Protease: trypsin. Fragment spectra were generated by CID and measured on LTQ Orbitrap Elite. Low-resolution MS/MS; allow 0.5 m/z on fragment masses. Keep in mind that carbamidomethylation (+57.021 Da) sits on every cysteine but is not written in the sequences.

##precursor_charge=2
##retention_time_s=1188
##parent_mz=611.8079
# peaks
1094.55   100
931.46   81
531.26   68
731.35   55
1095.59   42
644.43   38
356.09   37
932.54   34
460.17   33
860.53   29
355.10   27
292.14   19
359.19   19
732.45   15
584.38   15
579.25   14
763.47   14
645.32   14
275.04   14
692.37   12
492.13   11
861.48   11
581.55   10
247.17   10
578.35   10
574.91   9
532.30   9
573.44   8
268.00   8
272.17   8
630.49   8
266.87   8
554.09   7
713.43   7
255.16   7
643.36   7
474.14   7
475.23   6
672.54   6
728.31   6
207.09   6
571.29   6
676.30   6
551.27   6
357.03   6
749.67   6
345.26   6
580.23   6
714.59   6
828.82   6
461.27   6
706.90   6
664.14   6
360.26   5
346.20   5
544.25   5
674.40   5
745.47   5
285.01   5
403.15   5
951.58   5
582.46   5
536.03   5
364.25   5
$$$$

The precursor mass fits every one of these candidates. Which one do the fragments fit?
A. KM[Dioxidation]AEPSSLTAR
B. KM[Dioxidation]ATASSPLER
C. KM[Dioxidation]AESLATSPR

KM[Dioxidation]AESLATSPR (C).

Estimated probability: 0.90
Peak identities:
272.17	y2 +PR
359.19	y3 +S
460.17	y4 +T
531.26	y5 +A
644.43	y6 +L
731.35	y7 +S
860.53	y8 +E
931.46	y9 +A
1094.55	y10 +M[Dioxidation]
292.14	b2 +KM[Dioxidation]
492.13	b4 +AE
579.25	b5 +S
692.37	b6 +L
763.47	b7 +A
951.58	b9 +TS
255.16	y2-NH3
713.43	y7-H2O
275.04	b2-NH3
345.26	b3-H2O
474.14	b4-H2O
674.40	b6-H2O
745.47	b7-H2O
551.27	a5
360.26	y3 13C
461.27	y4 13C
532.30	y5 13C
580.23	b5 13C
645.32	y6 13C
732.45	y7 13C
861.48	y8 13C
932.54	y9 13C
1095.59	y10 13C